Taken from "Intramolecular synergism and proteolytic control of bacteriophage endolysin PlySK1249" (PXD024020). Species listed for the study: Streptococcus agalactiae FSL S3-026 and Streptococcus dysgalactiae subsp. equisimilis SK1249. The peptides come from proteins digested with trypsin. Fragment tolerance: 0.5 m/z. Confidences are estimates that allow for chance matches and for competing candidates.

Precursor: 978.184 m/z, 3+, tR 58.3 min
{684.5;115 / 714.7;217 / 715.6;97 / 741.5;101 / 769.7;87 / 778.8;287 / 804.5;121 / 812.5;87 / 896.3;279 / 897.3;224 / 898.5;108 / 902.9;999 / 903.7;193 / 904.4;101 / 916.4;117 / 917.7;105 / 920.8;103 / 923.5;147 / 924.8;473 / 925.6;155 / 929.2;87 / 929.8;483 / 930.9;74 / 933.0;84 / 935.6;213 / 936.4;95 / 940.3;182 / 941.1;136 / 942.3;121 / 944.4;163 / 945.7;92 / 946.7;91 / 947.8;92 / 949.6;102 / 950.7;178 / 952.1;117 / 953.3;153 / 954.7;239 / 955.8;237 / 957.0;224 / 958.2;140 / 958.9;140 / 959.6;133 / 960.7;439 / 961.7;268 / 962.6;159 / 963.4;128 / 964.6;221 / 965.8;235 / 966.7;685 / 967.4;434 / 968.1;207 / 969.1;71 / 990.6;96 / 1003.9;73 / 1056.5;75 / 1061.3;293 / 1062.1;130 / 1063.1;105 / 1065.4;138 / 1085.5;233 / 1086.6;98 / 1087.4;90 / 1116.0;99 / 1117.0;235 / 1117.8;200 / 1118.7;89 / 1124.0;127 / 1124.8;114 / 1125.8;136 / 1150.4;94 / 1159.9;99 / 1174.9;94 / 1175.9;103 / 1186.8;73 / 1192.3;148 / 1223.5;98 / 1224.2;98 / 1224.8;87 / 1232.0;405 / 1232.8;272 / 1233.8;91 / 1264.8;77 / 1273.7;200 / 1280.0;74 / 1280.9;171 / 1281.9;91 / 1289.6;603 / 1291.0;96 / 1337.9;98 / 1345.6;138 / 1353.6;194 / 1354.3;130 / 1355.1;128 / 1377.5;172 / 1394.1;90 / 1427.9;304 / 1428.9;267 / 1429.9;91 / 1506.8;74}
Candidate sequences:
1) NIKDNVQGTDYEKPVNEAITSVEKLK: 0.99
Mods: none; Intensity explained: 30%; Bonds covered: 11 of 25; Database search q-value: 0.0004; Observed mass: 2931.530 Da
Fragment ions: 804.5 y7; 917.7 y8; 1427.9 y13; 714.7 y13^2+; 778.8 y14^2+; 924.8 y16^2+; 1061.3 y19^2+; 1174.9 y21^2+; 1289.6 y23^2+; 902.9 y24^3+; 684.5 b6; 812.5 b7; 1085.5 b10; 929.8 b25^3+; 1232.0 y22^2+ or y11; 1086.6 b10 13C; 1428.9 y13 13C